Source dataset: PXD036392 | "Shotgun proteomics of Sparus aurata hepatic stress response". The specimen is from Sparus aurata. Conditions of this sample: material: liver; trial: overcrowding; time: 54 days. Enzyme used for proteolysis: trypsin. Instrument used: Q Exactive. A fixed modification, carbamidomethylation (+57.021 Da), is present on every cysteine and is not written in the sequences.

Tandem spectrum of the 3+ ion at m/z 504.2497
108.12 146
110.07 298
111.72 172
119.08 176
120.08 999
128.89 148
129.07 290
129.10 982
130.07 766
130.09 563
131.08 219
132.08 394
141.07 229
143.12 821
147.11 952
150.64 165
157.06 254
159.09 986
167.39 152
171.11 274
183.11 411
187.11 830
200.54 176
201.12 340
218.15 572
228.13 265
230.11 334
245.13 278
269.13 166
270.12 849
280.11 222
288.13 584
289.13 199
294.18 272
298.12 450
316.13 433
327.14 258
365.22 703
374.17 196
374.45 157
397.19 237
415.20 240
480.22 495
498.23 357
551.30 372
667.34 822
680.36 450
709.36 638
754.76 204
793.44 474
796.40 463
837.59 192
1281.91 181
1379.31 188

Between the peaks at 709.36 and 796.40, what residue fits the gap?
They sit 87.04 apart, and that matches serine (S) (residue mass 87.03).

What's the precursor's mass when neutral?
First m/z − 1.00728, then × 3: 1509.727 Da.

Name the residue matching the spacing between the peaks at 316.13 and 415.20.
It works out to 99.07, which fits valine (V) (residue mass 99.07).

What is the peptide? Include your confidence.
1. EWVTQASGTWFAK	99%

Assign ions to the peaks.
120.08 immonium F | 129.10 y1-H2O | 130.09 y1-NH3 | 147.11 y1 | 159.09 immonium W | 183.11 y3²⁺ | 201.12 y2-NH3 | 218.15 y2 | 230.11 internal-TQ | 288.13 a2 | 298.12 b2-H2O | 316.13 b2 | 365.22 y3 | 397.19 b3-H2O | 415.20 b3 | 498.23 b4-H2O | 551.30 y4 | 709.36 y6 | 796.40 y7

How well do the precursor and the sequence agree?
From the calculated m/z, 504.2490, an error of +1.3 ppm follows.